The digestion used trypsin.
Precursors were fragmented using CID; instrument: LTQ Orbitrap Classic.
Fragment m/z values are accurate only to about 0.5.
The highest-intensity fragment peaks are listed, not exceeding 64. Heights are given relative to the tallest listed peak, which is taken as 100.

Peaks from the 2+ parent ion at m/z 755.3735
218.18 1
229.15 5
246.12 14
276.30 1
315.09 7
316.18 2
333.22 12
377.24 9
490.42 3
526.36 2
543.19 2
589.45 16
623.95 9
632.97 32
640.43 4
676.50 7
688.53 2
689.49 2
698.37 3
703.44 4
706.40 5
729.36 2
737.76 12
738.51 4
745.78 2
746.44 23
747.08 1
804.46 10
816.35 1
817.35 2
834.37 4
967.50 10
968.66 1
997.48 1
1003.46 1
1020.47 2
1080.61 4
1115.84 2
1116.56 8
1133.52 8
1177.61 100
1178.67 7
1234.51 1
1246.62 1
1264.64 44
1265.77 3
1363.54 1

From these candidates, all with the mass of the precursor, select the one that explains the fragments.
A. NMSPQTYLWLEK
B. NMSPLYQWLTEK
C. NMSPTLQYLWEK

It is B, NMSPLYQWLTEK. Matching the b and y ions to the spectrum gives 12 for A, 21 for B and 13 for C.

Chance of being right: 0.99
Marked peaks:
| m/z | ion |
|---|---|
| 229.15 | b2-NH3 |
| 246.12 | b2 |
| 315.09 | b3-H2O |
| 333.22 | b3 |
| 377.24 | y3 |
| 490.42 | y4 |
| 543.19 | b5 |
| 589.45 | y9++ |
| 623.95 | y10-H2O++ |
| 632.97 | y10++ |
| 676.50 | y5 |
| 698.37 | y11++ |
| 706.40 | b6 |
| 746.44 | prec-H2O++ |
| 804.46 | y6 |
| 817.35 | b7-NH3 |
| 834.37 | b7 |
| 967.50 | y7 |
| 968.66 | y7 M+1 |
| 1003.46 | b8-NH3 |
| 1020.47 | b8 |
| 1080.61 | y8 |
| 1116.56 | b9-NH3 |
| 1133.52 | b9 |
| 1177.61 | y9 |
| 1178.67 | y9 M+1 |
| 1264.64 | y10 |
| 1265.77 | y10 M+1 |